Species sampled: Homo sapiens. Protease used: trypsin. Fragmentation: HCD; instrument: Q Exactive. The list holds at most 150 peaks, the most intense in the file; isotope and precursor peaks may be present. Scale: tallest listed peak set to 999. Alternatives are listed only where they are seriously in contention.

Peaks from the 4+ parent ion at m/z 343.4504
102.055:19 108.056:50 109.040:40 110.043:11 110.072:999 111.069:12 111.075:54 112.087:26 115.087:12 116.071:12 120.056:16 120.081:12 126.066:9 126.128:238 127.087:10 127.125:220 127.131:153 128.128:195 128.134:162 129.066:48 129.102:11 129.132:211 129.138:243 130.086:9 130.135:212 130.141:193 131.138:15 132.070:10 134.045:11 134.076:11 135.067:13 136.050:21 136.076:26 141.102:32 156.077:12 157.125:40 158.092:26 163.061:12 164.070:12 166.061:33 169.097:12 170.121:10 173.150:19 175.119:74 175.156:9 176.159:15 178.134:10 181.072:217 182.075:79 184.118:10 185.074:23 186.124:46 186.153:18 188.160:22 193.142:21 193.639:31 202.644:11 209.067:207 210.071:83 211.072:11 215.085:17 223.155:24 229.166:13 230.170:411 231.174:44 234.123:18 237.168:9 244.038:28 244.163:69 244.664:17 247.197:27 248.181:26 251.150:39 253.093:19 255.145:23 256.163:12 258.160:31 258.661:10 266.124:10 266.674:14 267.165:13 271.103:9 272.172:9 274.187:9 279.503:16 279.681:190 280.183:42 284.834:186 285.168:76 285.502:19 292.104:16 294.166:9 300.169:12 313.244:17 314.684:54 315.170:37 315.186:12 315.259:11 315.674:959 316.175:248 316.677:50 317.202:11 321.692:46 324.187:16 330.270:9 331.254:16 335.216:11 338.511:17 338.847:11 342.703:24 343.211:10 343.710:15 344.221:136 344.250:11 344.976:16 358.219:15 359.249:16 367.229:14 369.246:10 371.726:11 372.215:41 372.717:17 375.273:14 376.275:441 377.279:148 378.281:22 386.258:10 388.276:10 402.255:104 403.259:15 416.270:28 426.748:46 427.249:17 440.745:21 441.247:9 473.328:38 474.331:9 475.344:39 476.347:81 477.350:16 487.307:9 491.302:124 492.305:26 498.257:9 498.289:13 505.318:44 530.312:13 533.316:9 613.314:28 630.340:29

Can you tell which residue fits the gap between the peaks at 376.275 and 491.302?
The gap amounts to 115.027; the matching residue is aspartate (D) at residue mass 115.027.

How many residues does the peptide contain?
A total of 7 residues.

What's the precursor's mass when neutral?
Applying (m/z − 1.00728) × 4 yields 1369.772 Da.

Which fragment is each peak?
376.275 is y1, 491.302 is y2, 314.684 is y3²⁺, 193.639 is b1²⁺, 258.160 is b2²⁺, 630.340 is b3, 315.674 is b3²⁺, 372.215 is b4²⁺, 440.745 is b5²⁺, 294.166 is b5³⁺, 498.257 is b6²⁺, 359.249 is y1-NH3, 498.289 is b2-NH3, 613.314 is b3-NH3, 223.155 is internal IH-CO, 251.150 is internal IH, 253.093 is internal HD, 102.055 is imm E, 110.072 is imm H, 112.087 is imm R-NH3, 230.170 is cleaved tag, 126.128 is reporter ion, 127.125 is reporter ion, 127.131 is reporter ion, 128.128 is reporter ion, 128.134 is reporter ion, 129.132 is reporter ion, 129.138 is reporter ion, 130.135 is reporter ion, 130.141 is reporter ion, 131.138 is reporter ion, 111.075 is imm H M+1, 231.174 is cleaved tag M+1, 258.661 is b2²⁺ M+1, 315.186 is y3²⁺ M+1, 316.175 is b3²⁺ M+1, 316.677 is b3²⁺ M+2, 372.717 is b4²⁺ M+1, 377.279 is y1 M+1, 378.281 is y1 M+2, 441.247 is b5²⁺ M+1, 492.305 is y2 M+1

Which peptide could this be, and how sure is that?
[+229.1629]-REDIHDK[+229.1629] 0.99

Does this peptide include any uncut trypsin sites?
Cleavage was missed after R1, for a total of 1.

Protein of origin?
Epithelial membrane protein 2 (EMP2, P54851), residues 120 to 126.

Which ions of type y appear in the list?
y1, y2 and y3.